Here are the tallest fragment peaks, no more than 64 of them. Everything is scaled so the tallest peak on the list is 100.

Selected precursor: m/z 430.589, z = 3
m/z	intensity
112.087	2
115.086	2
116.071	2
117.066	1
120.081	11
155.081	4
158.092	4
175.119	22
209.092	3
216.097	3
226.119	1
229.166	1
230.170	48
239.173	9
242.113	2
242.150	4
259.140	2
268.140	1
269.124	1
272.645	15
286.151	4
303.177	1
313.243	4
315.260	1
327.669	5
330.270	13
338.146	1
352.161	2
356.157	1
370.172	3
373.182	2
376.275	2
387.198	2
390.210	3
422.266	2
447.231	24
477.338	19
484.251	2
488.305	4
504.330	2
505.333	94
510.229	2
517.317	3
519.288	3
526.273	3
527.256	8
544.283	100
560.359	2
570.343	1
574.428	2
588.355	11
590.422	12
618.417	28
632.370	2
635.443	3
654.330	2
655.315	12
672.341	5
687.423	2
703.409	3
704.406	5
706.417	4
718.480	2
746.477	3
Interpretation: K(+229.16)FLQPGSQR (0.95)
PTMs: a TMT 6/10/11-plex tag on K1
Molecular formula: C55[13C]4H97N16[15N]O15
Calculated monoisotopic mass: 1288.7455 Da
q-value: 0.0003
Neutral mass: 1288.745 Da
Peak annotations:
112.087	2	imm(R-NH3)
115.086	2	unknown
116.071	2	unknown
117.066	1	unknown
120.081	11	imm(F)
155.081	4	int(PG)
158.092	4	y1-NH3
175.119	22	y1
209.092	3	unknown
216.097	3	int(SQ)
226.119	1	int(QP)
229.166	1	unknown
230.170	48	cleaved tag
239.173	9	unknown
242.113	2	int(PGS)
242.150	4	int(LQ)
259.140	2	unknown
268.140	1	unknown
269.124	1	unknown
272.645	15	y5 2+
286.151	4	y2-NH3
303.177	1	y2
313.243	4	unknown
315.260	1	unknown
327.669	5	y6-H2O 2+
330.270	13	a1
338.146	1	unknown
352.161	2	unknown
356.157	1	unknown
370.172	3	int(QPGS)
373.182	2	y3-NH3
376.275	2	unknown
387.198	2	unknown
390.210	3	y3
422.266	2	b5 2+
447.231	24	y4
477.338	19	a2
484.251	2	unknown
488.305	4	b2-NH3
504.330	2	unknown
505.333	94	b2
510.229	2	unknown
517.317	3	unknown
519.288	3	unknown
526.273	3	y5-H2O
527.256	8	y5-NH3
544.283	100	y5
560.359	2	unknown
570.343	1	unknown
574.428	2	unknown
588.355	11	unknown
590.422	12	a3
618.417	28	b3
632.370	2	unknown
635.443	3	unknown
654.330	2	y6-H2O
655.315	12	y6-NH3
672.341	5	y6
687.423	2	unknown
703.409	3	unknown
704.406	5	unknown
706.417	4	unknown
718.480	2	a4
746.477	3	b4

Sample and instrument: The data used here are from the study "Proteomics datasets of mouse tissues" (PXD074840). The biological source of the sample is Mus musculus. Experimental condition: strain: C57BL/6N; sex: male and female mixed in TMT set. Proteins were subjected to digestion with trypsin. The peptide ions were fragmented by HCD; the mass spectrometer was Orbitrap Exploris 240.